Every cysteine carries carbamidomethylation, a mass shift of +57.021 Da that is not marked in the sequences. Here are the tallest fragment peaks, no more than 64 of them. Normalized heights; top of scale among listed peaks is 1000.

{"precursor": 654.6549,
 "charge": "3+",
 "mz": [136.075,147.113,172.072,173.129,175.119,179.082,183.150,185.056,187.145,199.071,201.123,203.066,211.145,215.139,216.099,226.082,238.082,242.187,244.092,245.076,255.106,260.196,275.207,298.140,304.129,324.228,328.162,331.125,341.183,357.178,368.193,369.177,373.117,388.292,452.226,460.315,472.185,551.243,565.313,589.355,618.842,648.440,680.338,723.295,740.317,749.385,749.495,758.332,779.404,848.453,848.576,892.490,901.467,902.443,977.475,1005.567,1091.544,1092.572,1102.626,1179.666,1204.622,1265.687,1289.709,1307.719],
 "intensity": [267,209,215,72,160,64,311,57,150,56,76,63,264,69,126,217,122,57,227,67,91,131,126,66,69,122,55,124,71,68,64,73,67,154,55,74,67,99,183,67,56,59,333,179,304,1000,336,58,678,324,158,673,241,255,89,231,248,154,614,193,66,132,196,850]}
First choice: (carb)-QTIENELNEVCETVLK
ID confidence: good, 85%
PTMs: carbamylation on the N-terminus
Theoretical neutral mass: 1960.9412 Da
Error: +0.9 ppm
Intensity explained: 25%
Protein's organism: Nematostella vectensis
Neutral mass: 1960.943 Da
Ions assigned: y1 (147.113) | b1 (172.072) | y2-H2O (242.187) | b2-H2O (255.106) | y2 (260.196) | internal IEN (357.178) | b3-H2O (368.193) | b3-NH3 (369.177) | y4 (460.315) | y5 (589.355) | b6-H2O (740.317) | y6 (749.385) | b6 (758.332) | y7 (848.453) | y9 (1091.544) | y10 (1204.622)

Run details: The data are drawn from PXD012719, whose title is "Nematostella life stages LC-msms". Sample source (organism): Nematostella vectensis. Proteins were proteolysed with trypsin. Data acquired on Q Exactive. The software merged each recognised isotope cluster into one peak at charge 1.